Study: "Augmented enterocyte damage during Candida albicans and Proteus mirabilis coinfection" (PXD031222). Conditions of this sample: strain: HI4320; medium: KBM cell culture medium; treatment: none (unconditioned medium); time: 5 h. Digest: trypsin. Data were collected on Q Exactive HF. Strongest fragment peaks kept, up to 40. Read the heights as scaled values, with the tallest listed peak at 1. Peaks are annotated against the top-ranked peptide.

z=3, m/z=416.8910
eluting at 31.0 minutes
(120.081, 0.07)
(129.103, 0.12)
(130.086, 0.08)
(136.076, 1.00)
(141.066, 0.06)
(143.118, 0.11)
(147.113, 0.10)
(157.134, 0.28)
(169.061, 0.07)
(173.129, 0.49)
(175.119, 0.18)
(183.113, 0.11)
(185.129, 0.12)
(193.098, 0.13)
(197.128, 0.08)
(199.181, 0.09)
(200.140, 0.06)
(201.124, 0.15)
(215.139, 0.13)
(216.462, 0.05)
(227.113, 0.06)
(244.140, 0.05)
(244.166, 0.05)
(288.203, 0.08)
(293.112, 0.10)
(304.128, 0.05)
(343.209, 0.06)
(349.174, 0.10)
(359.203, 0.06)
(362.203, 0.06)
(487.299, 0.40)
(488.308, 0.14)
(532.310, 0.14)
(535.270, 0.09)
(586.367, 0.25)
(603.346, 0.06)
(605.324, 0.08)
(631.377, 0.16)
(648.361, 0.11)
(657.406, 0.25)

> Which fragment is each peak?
[(147.113, "y_1 +K"), (244.166, "y_2 +P"), (487.299, "y_4 +SR"), (586.367, "y_5 +V"), (657.406, "y_6 +A"), (129.103, "y_1-H2O"), (130.086, "y_1-NH3"), (169.061, "b_2-H2O"), (343.209, "int. VSR"), (136.076, "imm. Y")]

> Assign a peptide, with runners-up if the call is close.
EGYELAVSRPK (confident)

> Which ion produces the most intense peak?
Assignment for m/z 136.076: imm. Y, i.e. the immonium ion of tyrosine.

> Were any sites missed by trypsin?
None.